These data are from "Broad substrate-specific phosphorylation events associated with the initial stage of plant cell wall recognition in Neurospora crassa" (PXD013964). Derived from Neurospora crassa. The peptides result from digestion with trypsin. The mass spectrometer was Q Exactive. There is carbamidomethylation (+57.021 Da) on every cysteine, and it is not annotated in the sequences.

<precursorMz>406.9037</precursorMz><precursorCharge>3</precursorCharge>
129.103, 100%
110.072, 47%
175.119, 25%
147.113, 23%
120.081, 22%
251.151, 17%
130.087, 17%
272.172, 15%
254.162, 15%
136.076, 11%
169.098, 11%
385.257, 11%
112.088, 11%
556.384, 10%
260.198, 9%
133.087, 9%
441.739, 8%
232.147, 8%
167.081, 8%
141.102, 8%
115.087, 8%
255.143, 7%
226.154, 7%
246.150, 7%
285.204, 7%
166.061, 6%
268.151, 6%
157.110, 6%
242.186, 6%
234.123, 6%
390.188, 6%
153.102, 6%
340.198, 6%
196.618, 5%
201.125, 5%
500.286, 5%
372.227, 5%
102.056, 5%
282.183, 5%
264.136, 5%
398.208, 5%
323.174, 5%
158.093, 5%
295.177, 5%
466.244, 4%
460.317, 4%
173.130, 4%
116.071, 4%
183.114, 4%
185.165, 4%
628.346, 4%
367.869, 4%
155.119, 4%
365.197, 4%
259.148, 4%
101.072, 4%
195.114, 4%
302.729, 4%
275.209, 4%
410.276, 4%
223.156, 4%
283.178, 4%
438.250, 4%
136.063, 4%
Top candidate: KAAS[Phospho]PKPALKK (90%)
Modifications: phosphorylation on S4 | Chemical formula: C52H96N15O16P | Monoisotopic mass: 1217.6897 Da | Error: -0.4 ppm | Bond coverage: 3 of 10 | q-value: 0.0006
Identified fragments: y1-H2O (129.103), y1-NH3 (130.087), y1 (147.113), b2-NH3 (183.114), y2 (275.209), b6-H3PO4++ (283.178), b4-H3PO4 (340.198), y5 (556.384)